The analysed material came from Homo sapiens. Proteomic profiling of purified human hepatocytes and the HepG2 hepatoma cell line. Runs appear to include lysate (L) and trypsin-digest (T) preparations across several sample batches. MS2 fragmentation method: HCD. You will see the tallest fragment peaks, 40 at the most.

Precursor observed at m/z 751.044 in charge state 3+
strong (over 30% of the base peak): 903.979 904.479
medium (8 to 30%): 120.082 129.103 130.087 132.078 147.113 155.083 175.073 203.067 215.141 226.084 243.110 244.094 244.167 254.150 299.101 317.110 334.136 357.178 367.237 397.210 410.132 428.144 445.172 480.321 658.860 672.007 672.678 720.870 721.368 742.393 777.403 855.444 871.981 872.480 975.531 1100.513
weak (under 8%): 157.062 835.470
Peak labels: {"129.103": "y1-H2O", "130.087": "y1-NH3", "147.113": "y1", "175.073": "a2", "203.067": "b2", "254.150": "int PGV", "299.101": "b3-H2O", "317.110": "b3", "367.237": "int PGVL", "428.144": "b4-NH3", "445.172": "b4", "480.321": "int PGVLI", "720.870": "y12²⁺", "721.368": "y12²⁺ M+1", "777.403": "y13²⁺", "855.444": "y15²⁺", "871.981": "y16-CH4SO²⁺", "872.480": "y16-CH4SO²⁺ M+1", "903.979": "y16²⁺", "904.479": "y16²⁺ M+1", "1100.513": "y9"}
First choice: SDNQPGVLIQVYEGERAM[+15.9949]TK
Estimated confidence: 0.90
Molecular formula: C95H155N27O34S; Bonds covered: 8 of 19; Measured neutral mass: 2250.110 Da; Residues the ladder does not order: S1-D2, G6-V7, I9-V11, Y12-T19